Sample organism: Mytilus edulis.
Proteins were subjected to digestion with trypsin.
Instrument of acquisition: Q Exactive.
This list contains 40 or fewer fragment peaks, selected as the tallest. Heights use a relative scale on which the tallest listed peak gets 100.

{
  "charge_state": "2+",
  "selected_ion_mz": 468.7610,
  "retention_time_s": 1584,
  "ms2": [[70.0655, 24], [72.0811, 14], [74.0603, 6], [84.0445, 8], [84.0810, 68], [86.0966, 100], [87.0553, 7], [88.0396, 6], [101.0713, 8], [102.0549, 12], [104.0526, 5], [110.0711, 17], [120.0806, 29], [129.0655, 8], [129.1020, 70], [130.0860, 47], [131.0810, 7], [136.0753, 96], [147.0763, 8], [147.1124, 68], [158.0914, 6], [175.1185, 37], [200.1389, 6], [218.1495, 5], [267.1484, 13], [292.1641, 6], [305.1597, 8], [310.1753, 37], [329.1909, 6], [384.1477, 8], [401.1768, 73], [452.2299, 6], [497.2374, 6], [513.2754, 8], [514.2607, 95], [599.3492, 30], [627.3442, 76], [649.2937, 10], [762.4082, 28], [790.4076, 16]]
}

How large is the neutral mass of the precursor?
Take the m/z, subtract 1.00728, multiply what remains by 2, and you get 935.507 Da.

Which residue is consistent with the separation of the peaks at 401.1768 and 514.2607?
For a gap of 113.0839, the match is leucine or isoleucine (L/I), with residue mass 113.0841.

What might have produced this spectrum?
REDIIYK
Confidence: probable

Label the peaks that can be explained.
y(1) at 147.11, y(2) at 310.18, b(3) at 401.18, b(4) at 514.26, b(5) at 627.34, b(6) at 790.41, y(1)-H2O at 129.10, y(1)-NH3 at 130.09, y(2)-H2O at 292.16, y(6)-H2O at 762.41, b(3)-NH3 at 384.15, b(4)-NH3 at 497.24, a(5) at 599.35, E-H2O immonium at 84.04, K-NH3 immonium at 84.08, L/I immonium at 86.10, D immonium at 88.04, E immonium at 102.05, Y immonium at 136.08

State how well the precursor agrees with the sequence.
The mass error is -0.2 ppm, as the calculated m/z is 468.7611.